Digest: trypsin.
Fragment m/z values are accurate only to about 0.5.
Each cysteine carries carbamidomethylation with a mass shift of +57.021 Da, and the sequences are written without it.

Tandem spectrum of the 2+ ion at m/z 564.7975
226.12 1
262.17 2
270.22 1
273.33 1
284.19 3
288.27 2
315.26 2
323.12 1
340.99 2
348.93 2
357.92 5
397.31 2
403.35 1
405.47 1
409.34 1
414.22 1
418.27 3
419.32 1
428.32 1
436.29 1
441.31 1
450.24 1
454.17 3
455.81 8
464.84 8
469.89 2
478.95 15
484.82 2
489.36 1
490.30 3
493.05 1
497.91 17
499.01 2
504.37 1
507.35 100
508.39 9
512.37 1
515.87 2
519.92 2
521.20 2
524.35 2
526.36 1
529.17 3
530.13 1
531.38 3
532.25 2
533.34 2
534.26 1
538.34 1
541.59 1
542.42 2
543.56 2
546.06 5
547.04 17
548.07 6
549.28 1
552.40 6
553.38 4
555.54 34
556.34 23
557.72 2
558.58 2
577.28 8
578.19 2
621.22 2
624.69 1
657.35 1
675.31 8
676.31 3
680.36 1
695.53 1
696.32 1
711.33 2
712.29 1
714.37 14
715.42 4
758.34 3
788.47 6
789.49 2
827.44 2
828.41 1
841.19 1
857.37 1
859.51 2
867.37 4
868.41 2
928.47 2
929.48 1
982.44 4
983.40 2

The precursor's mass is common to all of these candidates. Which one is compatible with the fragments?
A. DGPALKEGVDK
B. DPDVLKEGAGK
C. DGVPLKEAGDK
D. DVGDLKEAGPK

Select A (DGPALKEGVDK).

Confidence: 0.99
Annotation:
| m/z | ion |
|---|---|
| 262.17 | y(2) |
| 340.99 | b(4) |
| 418.27 | y(4) |
| 419.32 | y(4) M+1 |
| 454.17 | b(5) |
| 478.95 | y(9)²⁺ |
| 507.35 | y(10)²⁺ |
| 529.17 | y(5)-H2O |
| 530.13 | y(5)-H2O M+1 |
| 547.04 | y(5) |
| 548.07 | y(5) M+1 |
| 555.54 | precursor-H2O²⁺ |
| 675.31 | y(6) |
| 676.31 | y(6) M+1 |
| 711.33 | b(7) |
| 712.29 | b(7) M+1 |
| 788.47 | y(7) |
| 789.49 | y(7) M+1 |
| 867.37 | b(9) |
| 868.41 | b(9) M+1 |
| 982.44 | b(10) |
| 983.40 | b(10) M+1 |